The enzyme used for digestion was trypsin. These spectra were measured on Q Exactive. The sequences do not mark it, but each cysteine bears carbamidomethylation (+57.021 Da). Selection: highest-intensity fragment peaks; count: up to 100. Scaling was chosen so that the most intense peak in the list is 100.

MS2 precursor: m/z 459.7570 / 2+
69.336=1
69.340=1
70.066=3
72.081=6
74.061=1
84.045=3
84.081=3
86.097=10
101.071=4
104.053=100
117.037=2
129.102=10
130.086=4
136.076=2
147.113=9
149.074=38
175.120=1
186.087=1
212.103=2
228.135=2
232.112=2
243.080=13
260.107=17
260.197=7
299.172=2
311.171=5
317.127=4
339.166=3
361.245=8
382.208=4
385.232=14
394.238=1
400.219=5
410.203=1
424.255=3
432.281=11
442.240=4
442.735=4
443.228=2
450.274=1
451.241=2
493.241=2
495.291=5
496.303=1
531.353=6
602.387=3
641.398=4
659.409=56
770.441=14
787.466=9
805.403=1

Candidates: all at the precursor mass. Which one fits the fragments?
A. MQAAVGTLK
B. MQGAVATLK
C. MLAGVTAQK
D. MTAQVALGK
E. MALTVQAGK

(B)

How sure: confident, 99%
Assignments: 147.113 y1; 260.197 y2; 361.245 y3; 432.281 y4; 531.353 y5; 602.387 y6; 659.409 y7; 787.466 y8; 394.238 y8^2+; 260.107 b2; 317.127 b3; 129.102 y1-18; 130.086 y1-17; 641.398 y7-18; 770.441 y8-17; 385.232 y8-18^2+; 243.080 b2-17; 232.112 a2; 451.241 prec-17^2+; 186.087 QG internal; 228.135 GAV internal; 299.172 GAVA internal; 72.081 Imm-V; 74.061 Imm-T; 84.045 Imm-Q-17; 84.081 Imm-K-17; 86.097 Imm-L/I; 101.071 Imm-Q; 104.053 Imm-M